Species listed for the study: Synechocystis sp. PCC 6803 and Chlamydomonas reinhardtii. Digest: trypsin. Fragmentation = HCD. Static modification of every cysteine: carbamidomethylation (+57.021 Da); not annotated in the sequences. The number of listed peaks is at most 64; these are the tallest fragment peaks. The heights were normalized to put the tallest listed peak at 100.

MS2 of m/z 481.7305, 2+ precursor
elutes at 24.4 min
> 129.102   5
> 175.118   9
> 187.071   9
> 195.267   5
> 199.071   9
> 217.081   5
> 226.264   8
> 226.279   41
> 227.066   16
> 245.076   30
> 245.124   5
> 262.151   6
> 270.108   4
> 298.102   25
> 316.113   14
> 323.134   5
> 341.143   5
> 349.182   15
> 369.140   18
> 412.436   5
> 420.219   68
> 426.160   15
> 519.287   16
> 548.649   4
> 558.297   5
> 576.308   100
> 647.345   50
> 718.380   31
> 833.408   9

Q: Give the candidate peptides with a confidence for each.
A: EDAAGVASSR, 99%

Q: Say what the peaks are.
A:
mz,ion
175.118,y(1)
187.071,internal-DA
217.081,a(2)
227.066,b(2)-H2O
245.076,b(2)
245.124,y(2)-NH3
262.151,y(2)
298.102,b(3)-H2O
316.113,b(3)
349.182,y(3)
369.140,b(4)-H2O
420.219,y(4)
426.160,b(5)-H2O
519.287,y(5)
558.297,y(6)-H2O
576.308,y(6)
647.345,y(7)
718.380,y(8)
833.408,y(9)

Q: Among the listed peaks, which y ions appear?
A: y1, y2, y3, y4, y5, y6, y7, y8 and y9.

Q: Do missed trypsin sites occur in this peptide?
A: No missed cleavages.